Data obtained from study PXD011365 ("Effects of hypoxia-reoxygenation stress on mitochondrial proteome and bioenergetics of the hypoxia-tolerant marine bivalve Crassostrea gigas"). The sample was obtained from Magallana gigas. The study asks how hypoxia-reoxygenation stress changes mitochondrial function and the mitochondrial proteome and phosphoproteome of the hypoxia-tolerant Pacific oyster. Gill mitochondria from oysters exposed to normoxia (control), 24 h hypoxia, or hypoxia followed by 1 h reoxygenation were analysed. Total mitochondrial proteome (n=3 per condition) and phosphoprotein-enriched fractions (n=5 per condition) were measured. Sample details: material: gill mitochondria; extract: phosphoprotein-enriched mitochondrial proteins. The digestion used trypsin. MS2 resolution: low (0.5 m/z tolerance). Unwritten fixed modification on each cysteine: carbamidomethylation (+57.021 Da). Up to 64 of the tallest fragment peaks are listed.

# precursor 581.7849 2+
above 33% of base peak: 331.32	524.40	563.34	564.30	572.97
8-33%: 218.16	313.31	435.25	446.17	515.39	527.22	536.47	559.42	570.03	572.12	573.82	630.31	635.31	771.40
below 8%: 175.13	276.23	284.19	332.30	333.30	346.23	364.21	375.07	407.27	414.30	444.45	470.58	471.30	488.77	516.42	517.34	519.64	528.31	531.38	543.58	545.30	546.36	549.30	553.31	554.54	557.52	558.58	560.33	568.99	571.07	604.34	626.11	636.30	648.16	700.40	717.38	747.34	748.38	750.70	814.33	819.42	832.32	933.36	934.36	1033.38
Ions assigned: y1 +R 175.13; y2 +R 331.32; y5 +ASD 604.34; y9²⁺ 524.40; b2 +DC 276.23; b3 +V 375.07; b5 +AI 559.42; b6 +A 630.31; b8 +SD 832.32; y2-H2O 313.31; y7-NH3 771.40; y8-H2O²⁺ 435.25; b8-H2O 814.33; b4 or y3 446.17; y9-H2O²⁺ or y4-H2O 515.39; precursor-H2O²⁺ 572.97; b5+i 560.33
Matches:
  DCVAIASDRR | 0.99
Mods: only the fixed ones | Calculated monoisotopic mass: 1161.5561 Da | Explained intensity: 46% | Backbone bonds with an ion: 7 of 9